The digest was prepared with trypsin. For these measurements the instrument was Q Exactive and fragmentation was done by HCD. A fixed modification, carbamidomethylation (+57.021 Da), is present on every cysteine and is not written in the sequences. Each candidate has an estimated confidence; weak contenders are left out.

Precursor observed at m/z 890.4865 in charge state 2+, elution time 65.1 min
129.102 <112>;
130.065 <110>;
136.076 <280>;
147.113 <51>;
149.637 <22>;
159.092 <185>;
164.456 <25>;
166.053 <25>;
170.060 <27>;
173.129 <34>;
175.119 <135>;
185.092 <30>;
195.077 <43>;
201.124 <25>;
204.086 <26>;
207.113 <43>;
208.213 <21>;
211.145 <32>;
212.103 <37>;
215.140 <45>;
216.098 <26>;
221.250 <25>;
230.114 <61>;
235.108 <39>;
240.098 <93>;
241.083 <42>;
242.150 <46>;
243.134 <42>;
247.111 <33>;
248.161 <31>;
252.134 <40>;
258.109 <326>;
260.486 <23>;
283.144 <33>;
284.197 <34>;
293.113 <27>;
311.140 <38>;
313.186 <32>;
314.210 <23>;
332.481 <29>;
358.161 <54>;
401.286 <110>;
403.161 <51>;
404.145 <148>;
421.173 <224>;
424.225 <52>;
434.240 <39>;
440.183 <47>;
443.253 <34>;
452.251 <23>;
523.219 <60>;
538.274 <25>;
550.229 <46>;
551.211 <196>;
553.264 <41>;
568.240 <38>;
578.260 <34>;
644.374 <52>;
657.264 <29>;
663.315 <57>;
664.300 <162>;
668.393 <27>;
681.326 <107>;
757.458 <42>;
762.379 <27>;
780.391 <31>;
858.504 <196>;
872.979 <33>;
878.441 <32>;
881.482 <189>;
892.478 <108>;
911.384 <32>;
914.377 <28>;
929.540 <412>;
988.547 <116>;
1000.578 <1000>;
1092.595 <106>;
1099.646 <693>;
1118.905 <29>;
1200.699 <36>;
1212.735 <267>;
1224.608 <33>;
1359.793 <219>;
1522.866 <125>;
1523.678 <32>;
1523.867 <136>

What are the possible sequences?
{"QEYFLVAATLQDIIR": 0.99}

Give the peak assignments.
[(175.119, "y1 +R"), (401.286, "y3 +II"), (644.374, "y5 +QD"), (757.458, "y6 +L"), (858.504, "y7 +T"), (929.540, "y8 +A"), (1000.578, "y9 +A"), (1099.646, "y10 +V"), (1212.735, "y11 +L"), (1359.793, "y12 +F"), (1522.866, "y13 +Y"), (258.109, "b2 +QE"), (421.173, "b3 +Y"), (568.240, "b4 +F"), (681.326, "b5 +L"), (780.391, "b6 +V"), (240.098, "b2-H2O"), (241.083, "b2-NH3"), (403.161, "b3-H2O"), (404.145, "b3-NH3"), (550.229, "b4-H2O"), (551.211, "b4-NH3"), (663.315, "b5-H2O"), (664.300, "b5-NH3"), (762.379, "b6-H2O"), (230.114, "a2"), (881.482, "precursor-H2O(2+)"), (215.140, "int. TL"), (242.150, "int. LQ"), (283.144, "int. YF-CO"), (284.197, "int. LVA"), (293.113, "int. EY"), (311.140, "int. YF"), (424.225, "int. YFL"), (440.183, "int. EYF"), (553.264, "int. EYFL"), (136.076, "Y immonium"), (1523.867, "y13 iso1")]

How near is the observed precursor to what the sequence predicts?
The theoretical value, m/z 890.4856, yields a relative error of +1.0 ppm.

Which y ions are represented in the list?
y1, y3, y5, y6, y7, y8, y9, y10, y11, y12 and y13.

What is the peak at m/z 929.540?
Assignment for m/z 929.540: y8, i.e. the last 8 residues (ATLQDIIR), charge 1+.